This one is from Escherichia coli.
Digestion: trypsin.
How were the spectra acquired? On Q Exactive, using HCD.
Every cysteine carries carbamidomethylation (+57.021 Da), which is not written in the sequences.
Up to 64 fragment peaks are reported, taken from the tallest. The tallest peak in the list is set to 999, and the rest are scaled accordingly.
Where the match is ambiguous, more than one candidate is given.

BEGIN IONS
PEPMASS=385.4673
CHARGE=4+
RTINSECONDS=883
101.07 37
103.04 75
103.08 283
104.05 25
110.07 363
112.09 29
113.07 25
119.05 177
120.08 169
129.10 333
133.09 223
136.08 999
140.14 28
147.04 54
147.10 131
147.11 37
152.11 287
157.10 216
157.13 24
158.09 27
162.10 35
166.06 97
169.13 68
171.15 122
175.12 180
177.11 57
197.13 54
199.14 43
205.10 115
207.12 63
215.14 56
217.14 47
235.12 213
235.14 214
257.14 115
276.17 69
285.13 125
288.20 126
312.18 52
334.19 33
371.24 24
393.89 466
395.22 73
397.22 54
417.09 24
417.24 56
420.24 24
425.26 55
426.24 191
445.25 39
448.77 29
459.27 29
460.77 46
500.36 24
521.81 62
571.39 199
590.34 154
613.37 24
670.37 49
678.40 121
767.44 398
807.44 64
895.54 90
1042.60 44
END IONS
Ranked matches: {"YVPHFKPGK(cr)ELR": "very high, 99%"}
Modifications: crotonylation on K9
Molecular formula: C74H111N19O17
Theoretical neutral mass: 1537.8405 Da
Share of listed intensity explained: 56%
Bond coverage: 10 of 11
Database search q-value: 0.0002
Protein: Integration host factor subunit beta (ihfB, P0A6Y3)
Species: Escherichia coli
Precursor neutral mass: 1537.840 Da
Fragment matches: 136.08 = imm(Y), 393.89 = y9^3+, 767.44 = y6, 110.07 = imm(H), 235.14 = a2, 235.12 = internal-PH, 426.24 = y10^3+, 175.12 = y1, 120.08 = imm(F), 590.34 = y9^2+, 288.20 = y2, 285.13 = internal-HF, 257.14 = internal-HF-CO, 895.54 = y7, 276.17 = internal-FK, 169.13 = internal-VP-CO, 207.12 = internal-PH-CO, 521.81 = y8^2+, 417.24 = y3, 197.13 = internal-VP, 1042.60 = y8, 334.19 = internal-VPH, 459.27 = y11^3+, 112.09 = imm(R-NH3), 158.09 = y1-NH3, 613.37 = y4